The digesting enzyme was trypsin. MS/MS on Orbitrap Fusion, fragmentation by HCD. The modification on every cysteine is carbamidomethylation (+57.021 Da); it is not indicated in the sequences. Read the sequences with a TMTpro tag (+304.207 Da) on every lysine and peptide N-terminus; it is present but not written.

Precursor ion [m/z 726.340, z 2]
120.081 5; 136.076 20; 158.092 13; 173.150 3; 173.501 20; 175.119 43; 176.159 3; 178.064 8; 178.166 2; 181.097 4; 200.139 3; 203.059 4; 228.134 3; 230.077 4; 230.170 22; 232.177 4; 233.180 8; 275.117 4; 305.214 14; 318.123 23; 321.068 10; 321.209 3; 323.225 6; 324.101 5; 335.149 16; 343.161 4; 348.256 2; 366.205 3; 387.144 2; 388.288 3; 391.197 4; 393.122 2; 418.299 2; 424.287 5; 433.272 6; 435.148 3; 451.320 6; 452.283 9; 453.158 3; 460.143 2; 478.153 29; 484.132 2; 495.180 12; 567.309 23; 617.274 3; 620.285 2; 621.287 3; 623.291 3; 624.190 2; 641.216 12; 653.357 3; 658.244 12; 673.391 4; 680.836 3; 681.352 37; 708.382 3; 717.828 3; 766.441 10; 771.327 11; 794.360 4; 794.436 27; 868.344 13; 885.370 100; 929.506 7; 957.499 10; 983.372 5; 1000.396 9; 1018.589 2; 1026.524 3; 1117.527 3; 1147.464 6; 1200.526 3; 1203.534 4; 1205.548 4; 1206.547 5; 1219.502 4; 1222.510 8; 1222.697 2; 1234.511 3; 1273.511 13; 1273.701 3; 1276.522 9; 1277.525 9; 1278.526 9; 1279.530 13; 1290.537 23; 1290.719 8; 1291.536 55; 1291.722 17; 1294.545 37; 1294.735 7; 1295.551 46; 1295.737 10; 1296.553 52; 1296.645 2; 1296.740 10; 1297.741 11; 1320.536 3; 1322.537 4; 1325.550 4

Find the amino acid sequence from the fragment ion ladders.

Given a precursor m/z of 726.340 and a charge of 2+, the neutral mass equals 1450.665 Da.

y ladder, read from the C-terminal end, beginning with water plus a proton (19.018):
y1 175.119: +156.101 = R
y2 335.149: +160.030 = C(+57.02)
y3 495.180: +160.031 = C(+57.02)
y4 658.244: +163.064 = Y
y5 771.327: +113.083 = L/I
y6 885.370: +114.043 = N
y7 1000.396: +115.026 = D
Last y -> MH+ (whole peptide): 451.28 = F with the terminal +304.21

b series, N-terminal residue first, counted from a proton (1.007):
b1 452.283: +451.276 = F with the terminal +304.21
b2 567.309: +115.026 = D
b3 681.352: +114.043 = N
b4 794.436: +113.084 = L/I
b5 957.499: +163.063 = Y
b6 1117.527: +160.028 = C(+57.02)
What remains between the final b ion and the whole peptide (MH+, less water)? 316.14 = a gap consistent with C(+57.02) + R

It matches FDNLYCCR, which is 1450.666 Da by calculation. The steps do not tell L from I, so the letters chosen there are not shown by the ladders.

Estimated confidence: confident
Matched peaks: imm(F) 120.081, imm(Y) 136.076, y1-NH3 158.092, y1 175.119, NL-CO internal 200.139, NL internal 228.134, DN internal 230.077, tag ion 305.214, y2-NH3 318.123, CC internal 321.068, YC internal 324.101, y2 335.149, DNL internal 343.161, NLY internal 391.197, a1 424.287, b1 452.283, y3-NH3 478.153, YCC internal 484.132, y3 495.180, b2 567.309, y4-NH3 641.216, a3 653.357, y4 658.244, b3 681.352, parent-NH3^2 717.828, a4 766.441, y5 771.327, b4 794.436, y6-NH3 868.344, y6 885.370, a5 929.506, b5 957.499, y7-NH3 983.372, y7 1000.396, b6 1117.527